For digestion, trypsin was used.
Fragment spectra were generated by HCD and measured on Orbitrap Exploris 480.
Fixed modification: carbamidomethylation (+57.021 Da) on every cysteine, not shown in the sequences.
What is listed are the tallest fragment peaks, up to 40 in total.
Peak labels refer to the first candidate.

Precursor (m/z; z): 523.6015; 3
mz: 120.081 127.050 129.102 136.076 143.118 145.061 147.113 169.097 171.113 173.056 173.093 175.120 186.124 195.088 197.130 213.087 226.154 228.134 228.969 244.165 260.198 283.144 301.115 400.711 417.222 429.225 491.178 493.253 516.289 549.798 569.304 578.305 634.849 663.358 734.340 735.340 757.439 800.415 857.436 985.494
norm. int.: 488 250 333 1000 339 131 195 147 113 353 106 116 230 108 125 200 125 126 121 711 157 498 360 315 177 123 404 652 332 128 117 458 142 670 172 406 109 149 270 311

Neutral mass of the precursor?
1567.783 Da, which is the difference m/z − 1.00728 multiplied by 3.

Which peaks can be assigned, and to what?
y6+ (663.358), y10++ (493.253), F immonium (120.081), y12++ (578.305), b3+ (301.115), b2+ (173.056), int. LG-CO (143.118), y5+ (516.289), y7++ (400.711), y10+ (985.494), y8+ (857.436), y4+ (417.222), y7+ (800.415), y13++ (634.849), a2+ (145.061), y11++ (549.798), int. GIG (228.134), y8++ (429.225), y1+ (175.120), int. LG (171.113), int. GH (195.088)

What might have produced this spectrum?
* GDQLGIGAGHFVNAGR, 99%

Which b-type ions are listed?
b2 and b3.

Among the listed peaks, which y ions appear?
y1, y4, y5, y6, y7, y8, y10, y11, y12 and y13.

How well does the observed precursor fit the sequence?
Theory gives m/z 523.6025; the error is then -1.8 ppm.

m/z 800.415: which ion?
At m/z 800.415 the ion is y7+, which denotes the last 7 residues (HFVNAGR), charge 1+.